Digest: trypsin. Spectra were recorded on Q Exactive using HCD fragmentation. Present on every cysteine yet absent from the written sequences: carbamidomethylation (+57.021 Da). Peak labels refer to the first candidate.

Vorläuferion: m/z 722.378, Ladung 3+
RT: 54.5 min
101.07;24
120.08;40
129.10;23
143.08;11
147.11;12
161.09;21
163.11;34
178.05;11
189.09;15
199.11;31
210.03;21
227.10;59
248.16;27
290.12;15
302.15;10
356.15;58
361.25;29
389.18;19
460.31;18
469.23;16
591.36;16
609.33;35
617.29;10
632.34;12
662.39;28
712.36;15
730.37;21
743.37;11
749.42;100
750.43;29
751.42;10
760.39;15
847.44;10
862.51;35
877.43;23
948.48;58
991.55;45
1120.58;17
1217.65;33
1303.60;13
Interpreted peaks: 147.11: y1 | 248.16: y2 | 361.25: y3 | 460.31: y4 | 591.36: y5 | 662.39: y6 | 749.42: y7 | 862.51: y8 | 991.55: y9 | 1120.58: y10 | 1217.65: y11 | 609.33: y11^2+ | 189.09: b2 | 617.29: b6 | 730.37: b7 | 877.43: b8 | 948.48: b9 | 1303.60: b12 | 129.10: y1-H2O | 712.36: b7-H2O | 743.37: b14-H2O^2+ | 161.09: a2 | 199.11: int(PE-CO) | 227.10: int(PE) | 290.12: int(SAM) | 302.15: int(AMV) | 356.15: int(PEE) | 389.18: int(SAMV) | 469.23: int(PEEI) | 101.07: imm Q | 120.08: imm F
Putative peptide: TSQGDKIFAPEEISAMVLTK
How sure: 99%
Formula: C95H157N23O32S
Calculated mass: 2164.1086 Da
Bond coverage: 15 of 19
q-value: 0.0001